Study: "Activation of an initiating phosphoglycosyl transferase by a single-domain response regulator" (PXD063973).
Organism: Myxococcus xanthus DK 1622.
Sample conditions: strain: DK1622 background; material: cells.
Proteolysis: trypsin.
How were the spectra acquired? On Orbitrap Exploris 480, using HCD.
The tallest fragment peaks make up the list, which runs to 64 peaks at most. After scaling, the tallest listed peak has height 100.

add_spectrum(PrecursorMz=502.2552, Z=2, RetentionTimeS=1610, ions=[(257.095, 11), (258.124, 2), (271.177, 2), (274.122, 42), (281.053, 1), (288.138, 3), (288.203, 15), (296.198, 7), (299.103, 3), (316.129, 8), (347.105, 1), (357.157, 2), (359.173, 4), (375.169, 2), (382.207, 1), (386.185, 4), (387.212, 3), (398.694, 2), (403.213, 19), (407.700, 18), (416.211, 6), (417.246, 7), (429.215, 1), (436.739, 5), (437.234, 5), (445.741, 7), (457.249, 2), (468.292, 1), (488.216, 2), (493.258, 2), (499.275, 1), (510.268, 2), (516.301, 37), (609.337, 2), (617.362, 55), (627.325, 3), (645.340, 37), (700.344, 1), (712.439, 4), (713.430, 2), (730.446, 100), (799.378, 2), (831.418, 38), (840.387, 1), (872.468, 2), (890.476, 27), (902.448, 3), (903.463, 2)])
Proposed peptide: TAWELPMR (confident)
PTMs: none
Mass error: +0.2 ppm
Matched intensity: 34%
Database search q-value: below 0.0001
Species: Myxococcus xanthus
Measured neutral mass: 1002.496 Da
Peak labels: [(403.21, "y3"), (516.30, "y4"), (645.34, "y5"), (831.42, "y6"), (416.21, "y6^2"), (902.45, "y7"), (359.17, "b3"), (488.22, "b4"), (386.19, "y3-NH3"), (499.28, "y4-NH3"), (627.33, "y5-H2O"), (407.70, "y6-NH3^2"), (429.22, "int(WEL)")]
Probably mixed in: LC[+57.0215]LTVELR [z=2] - b2 274.12, y2 288.20, y3 417.25, y5 617.36, y6 730.45, y7 890.48